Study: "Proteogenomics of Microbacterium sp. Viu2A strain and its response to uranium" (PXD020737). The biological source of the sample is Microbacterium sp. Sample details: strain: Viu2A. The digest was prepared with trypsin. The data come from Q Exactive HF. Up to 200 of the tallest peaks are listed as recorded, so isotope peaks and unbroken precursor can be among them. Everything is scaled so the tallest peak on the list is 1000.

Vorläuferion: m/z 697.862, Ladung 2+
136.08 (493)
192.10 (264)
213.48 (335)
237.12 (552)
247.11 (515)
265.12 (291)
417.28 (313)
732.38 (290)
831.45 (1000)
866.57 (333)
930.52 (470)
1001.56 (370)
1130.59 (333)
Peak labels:
  417.28 y4
  732.38 y7
  831.45 y8
  930.52 y9
  1001.56 y10
  1130.59 y11
  265.12 b2
  247.11 b2-H2O
  237.12 a2
  136.08 imm. Y
Sequence: YTEAVVDAEAKAK
Probability correct: 99%
PTMs: none | Molecular formula: C61H99N15O22 | Theoretical neutral mass: 1393.7089 Da | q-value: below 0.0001 | Neutral mass: 1393.709 Da | Residues the ladder does not order: Y1-T2, D7-E9, A10-K13